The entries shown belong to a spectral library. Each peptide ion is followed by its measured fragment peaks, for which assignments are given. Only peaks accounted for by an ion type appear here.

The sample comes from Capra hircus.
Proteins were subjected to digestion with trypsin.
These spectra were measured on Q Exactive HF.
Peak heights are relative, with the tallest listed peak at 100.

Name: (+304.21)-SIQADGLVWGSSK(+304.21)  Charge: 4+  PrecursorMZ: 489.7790
101.071,41.5 (Imm-Q);
159.091,100.0 (Imm-W);
187.070,6.2 (internal-AD);
244.090,13.1 (internal-ADG);
269.677,8.4 (y2(2+));
286.140,15.1 (internal-DGL);
305.208,25.3 (tag ion);
357.176,7.3 (internal-ADGL);
392.241,83.2 (b1);
451.314,52.7 (y1);
477.331,12.3 (a2);
487.312,16.0 (b2-H2O);
505.323,35.1 (b2);
538.345,26.4 (y2);
625.377,10.5 (y3);
633.384,19.2 (b3);
664.391,7.9 (y4-H2O);
682.398,29.9 (y4);
704.421,6.0 (b4);
819.444,10.4 (b5);
868.483,12.5 (y5);
876.469,34.7 (b6);
989.551,11.8 (b7)
Posterior probability: 0.99

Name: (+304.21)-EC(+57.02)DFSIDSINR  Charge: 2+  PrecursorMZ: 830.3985
112.087,8.2 (Imm-R-NH3);
173.129,8.6 (internal-SI-CO);
175.119,45.2 (y1);
201.124,3.9 (internal-SI);
272.136,24.1 (y2-NH3);
276.066,6.9 (internal-C(+57.02)D);
289.162,5.3 (y2);
305.210,4.1 (tag ion);
402.248,6.5 (y3);
406.255,4.0 (a1);
434.250,36.8 (b1);
463.216,6.3 (internal-DFSI);
471.265,5.2 (y4-H2O);
489.278,100.0 (y4);
566.283,4.2 (a2);
587.280,6.2 (y5-NH3);
594.283,5.5 (b2);
604.307,7.6 (y5);
709.306,32.3 (b3);
717.395,4.8 (y6);
804.423,13.1 (y7);
856.381,11.7 (b4);
925.396,12.3 (b5-H2O);
943.413,17.2 (b5);
951.486,51.3 (y8);
1056.485,4.0 (b6);
1066.515,8.8 (y9);
1171.518,15.1 (b7);
1226.540,27.7 (y10);
1240.549,5.8 (b8-H2O)
Posterior probability: 0.99

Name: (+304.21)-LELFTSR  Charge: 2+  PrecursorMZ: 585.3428
102.055,26.5 (Imm-E);
112.087,30.7 (Imm-R-NH3);
158.093,54.4 (y1-NH3);
175.119,100.0 (y1);
245.125,36.9 (y2-NH3);
262.153,43.0 (y2);
346.172,47.2 (y3-NH3);
418.293,71.3 (b1);
510.265,37.4 (y4);
547.332,74.0 (b2);
623.353,79.8 (y5);
660.418,46.0 (b3);
752.393,66.1 (y6)
Posterior probability: 0.98

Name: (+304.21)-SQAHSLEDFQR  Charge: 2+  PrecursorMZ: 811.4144
101.071,7.8 (Imm-Q);
110.071,34.3 (Imm-H);
175.119,50.8 (y1);
225.099,7.5 (internal-HS);
286.150,7.7 (y2-NH3);
303.178,6.7 (y2);
392.241,22.9 (b1);
399.212,10.4 (b5-H2O(2+));
408.216,10.0 (b5(2+));
450.245,100.0 (y3);
492.307,6.3 (a2);
502.294,10.0 (b2-H2O);
520.297,29.6 (b2);
548.246,9.9 (y4-NH3);
565.271,26.1 (y4);
586.795,12.3 (b8(2+));
591.335,31.8 (b3);
694.313,6.8 (y5);
700.398,7.2 (a4);
728.389,10.3 (b4);
802.402,6.7 (precursor-H2O(2+));
807.405,9.3 (y6);
894.425,33.5 (y7);
1031.496,33.3 (y8);
1102.538,23.7 (y9);
1172.579,8.8 (b8);
1230.592,15.3 (y10)
Posterior probability: 0.99

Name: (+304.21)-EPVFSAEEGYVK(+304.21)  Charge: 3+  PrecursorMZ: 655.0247
102.055,20.3 (Imm-E);
131.081,8.0 (internal-SA-CO);
136.076,62.3 (Imm-Y);
159.077,10.7 (internal-SA);
169.134,8.1 (internal-PV-CO);
173.092,4.1 (internal-AE-CO);
197.129,7.8 (internal-PV);
201.086,6.4 (internal-AE);
241.082,8.8 (internal-EE-H2O);
259.092,5.5 (internal-EE);
305.210,9.4 (tag ion);
434.251,100.0 (b1);
451.314,54.4 (y1);
531.304,15.4 (b2);
550.385,28.8 (y2);
602.380,9.0 (a3);
612.361,3.8 (b3-H2O);
630.374,53.9 (b3);
713.440,10.9 (y3);
770.472,14.6 (y4);
777.443,14.6 (b4);
846.458,17.6 (b5-H2O);
864.463,6.0 (b5);
935.508,9.5 (b6);
1064.549,4.6 (b7);
1250.608,5.6 (b9)
Posterior probability: 0.99